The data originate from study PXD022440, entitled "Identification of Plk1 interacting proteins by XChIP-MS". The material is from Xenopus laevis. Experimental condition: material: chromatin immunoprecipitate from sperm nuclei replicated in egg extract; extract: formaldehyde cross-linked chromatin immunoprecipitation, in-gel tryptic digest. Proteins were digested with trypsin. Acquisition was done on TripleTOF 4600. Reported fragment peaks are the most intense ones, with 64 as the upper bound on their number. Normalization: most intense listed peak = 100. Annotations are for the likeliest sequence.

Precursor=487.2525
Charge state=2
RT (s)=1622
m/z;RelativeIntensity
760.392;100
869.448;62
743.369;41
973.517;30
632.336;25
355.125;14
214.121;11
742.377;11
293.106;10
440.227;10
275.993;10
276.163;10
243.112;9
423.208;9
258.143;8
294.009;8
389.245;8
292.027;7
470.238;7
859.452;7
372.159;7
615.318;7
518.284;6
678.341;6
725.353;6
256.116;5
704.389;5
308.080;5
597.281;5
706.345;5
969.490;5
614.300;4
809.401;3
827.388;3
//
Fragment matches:
m/z 276.163: y2
m/z 389.245: y3
m/z 518.284: y4
m/z 632.336: y5
m/z 760.392: y6
m/z 859.452: y7
m/z 214.121: b2
m/z 827.388: b7
m/z 258.143: y2-H2O
m/z 742.377: y6-H2O
m/z 743.369: y6-NH3
m/z 809.401: b7-H2O
m/z 243.112: int(QN)
Top hit: NVQNEIEK
Estimated confidence: confident, 99%
Precursor mass error: +2.9 ppm
Matched intensity: 52%
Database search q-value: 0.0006